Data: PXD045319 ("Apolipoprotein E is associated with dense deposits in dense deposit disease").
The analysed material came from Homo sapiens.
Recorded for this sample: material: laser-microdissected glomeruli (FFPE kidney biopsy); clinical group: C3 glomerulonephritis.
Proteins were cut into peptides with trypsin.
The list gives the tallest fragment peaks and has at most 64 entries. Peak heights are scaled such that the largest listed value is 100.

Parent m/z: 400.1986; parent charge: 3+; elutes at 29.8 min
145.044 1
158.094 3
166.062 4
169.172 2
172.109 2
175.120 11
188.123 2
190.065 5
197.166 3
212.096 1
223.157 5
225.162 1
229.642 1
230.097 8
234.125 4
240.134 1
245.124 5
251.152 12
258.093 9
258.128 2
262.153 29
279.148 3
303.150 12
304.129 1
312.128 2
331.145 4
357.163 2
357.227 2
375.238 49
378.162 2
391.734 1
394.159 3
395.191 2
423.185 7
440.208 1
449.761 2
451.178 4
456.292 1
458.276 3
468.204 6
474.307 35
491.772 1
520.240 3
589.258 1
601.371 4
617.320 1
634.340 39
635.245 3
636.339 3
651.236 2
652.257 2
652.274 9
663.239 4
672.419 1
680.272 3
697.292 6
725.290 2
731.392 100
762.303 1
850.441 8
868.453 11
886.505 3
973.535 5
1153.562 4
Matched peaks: 158.094 (y_1-NH3); 175.120 (y_1); 188.123 (y_3++); 190.065 (a_1); 223.157 (int(LH-CO)); 230.097 (int(PC[Carbamidomethyl]-CO)); 245.124 (y_2-NH3); 251.152 (int(LH)); 258.093 (int(PC[Carbamidomethyl])); 262.153 (y_2); 303.150 (a_2); 331.145 (b_2); 357.163 (int(PC[Carbamidomethyl]V)); 357.227 (y_3-H2O); 375.238 (y_3); 440.208 (a_3); 456.292 (y_4-H2O); 468.204 (b_3); 474.307 (y_4); 634.340 (y_5); 697.292 (a_5); 725.290 (b_5); 731.392 (y_6); 850.441 (y_7-H2O); 868.453 (y_7)
Sequence: [Carbamidomethyl]-C[Carbamidomethyl]LHPC[Carbamidomethyl]VISR
Chance of being right: 75%
Observed mass: 1197.574 Da